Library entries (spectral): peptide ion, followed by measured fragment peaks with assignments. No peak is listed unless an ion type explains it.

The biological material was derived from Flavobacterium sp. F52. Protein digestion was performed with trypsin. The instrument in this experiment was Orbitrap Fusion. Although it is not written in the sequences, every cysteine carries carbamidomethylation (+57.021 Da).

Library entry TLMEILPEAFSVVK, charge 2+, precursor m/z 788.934
- 261.091 | 27 <ME internal>
- 346.179 | 43 <b3>
- 356.216 | 27 <EIL internal>
- 374.174 | 138 <LME internal>
- 447.224 | 74 <a4>
- 457.209 | 34 <b4-H2O>
- 475.219 | 222 <b4>
- 560.312 | 37 <a5>
- 570.291 | 62 <b5-H2O>
- 588.302 | 230 <b5>
- 650.380 | 29 <y6>
- 673.395 | 36 <a6>
- 681.868 | 31 <y12++>
- 683.372 | 49 <b6-H2O>
- 701.390 | 183 <b6>
- 779.427 | 34 <y7>
- 858.463 | 32 <y8-H2O>
- 876.479 | 999 <y8>
- 989.564 | 370 <y9>
- 1102.650 | 103 <y10>
Confidence: 0.99

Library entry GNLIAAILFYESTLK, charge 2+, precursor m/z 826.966
- 257.162 | 114 <a3>
- 268.128 | 29 <b3-NH3>
- 285.156 | 720 <b3>
- 361.247 | 70 <y3>
- 369.249 | 120 <LIAA internal>
- 370.244 | 156 <a4>
- 381.212 | 136 <b4-NH3>
- 398.238 | 302 <b4>
- 412.256 | 29 <NLIA internal>
- 440.178 | 34 <FYE internal>
- 441.281 | 106 <a5>
- 448.275 | 154 <y4>
- 452.251 | 185 <b5-NH3>
- 469.277 | 228 <b5>
- 512.318 | 237 <a6>
- 522.305 | 29 <b6-H2O>
- 523.289 | 376 <b6-NH3>
- 540.313 | 482 <b6>
- 577.319 | 151 <y5>
- 625.401 | 92 <a7>
- 636.370 | 339 <b7-NH3>
- 653.396 | 325 <b7>
- 723.349 | 35 <y6-NH3>
- 738.483 | 59 <a8>
- 740.381 | 504 <y6>
- 749.451 | 74 <b8-NH3>
- 766.482 | 148 <b8>
- 817.959 | 34 <p-H2O++>
- 887.448 | 896 <y7>
- 913.549 | 44 <b9>
- 982.524 | 36 <y8-H2O>
- 1000.533 | 999 <y8>
- 1113.618 | 456 <y9>
- 1184.656 | 472 <y10>
- 1255.692 | 629 <y11>
- 1368.783 | 57 <y12>
Confidence: 0.98

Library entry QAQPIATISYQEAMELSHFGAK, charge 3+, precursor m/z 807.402
- 311.135 | 155 <b3-NH3>
- 328.161 | 407 <b3>
- 422.243 | 69 <y4>
- 496.314 | 87 <PIATI internal>
- 510.246 | 73 <y9++>
- 521.271 | 81 <b5-NH3>
- 559.297 | 119 <y5>
- 592.310 | 98 <b6-NH3>
- 646.332 | 146 <y6>
- 665.312 | 77 <y12-H2O++>
- 665.808 | 91 <y12-NH3++>
- 665.812 | 110 <y12-H2O++ isotope>
- 698.354 | 227 <y19+++>
- 741.030 | 82 <y20+++>
- 755.847 | 75 <y13++>
- 759.413 | 76 <y7>
- 799.369 | 364 <y14++>
- 801.398 | 387 <p-H2O+++>
- 855.905 | 94 <y15++>
- 856.413 | 142 <y15++ isotope>
- 888.452 | 172 <y8>
- 906.439 | 152 <y16++>
- 933.458 | 78 <y17-NH3++>
- 941.949 | 479 <y17++>
- 999.995 | 76 <b18++>
- 1038.011 | 91 <y19-H2O++>
- 1038.529 | 77 <y19-NH3++>
- 1047.024 | 999 <y19++>
- 1090.533 | 78 <y10>
Confidence: 0.99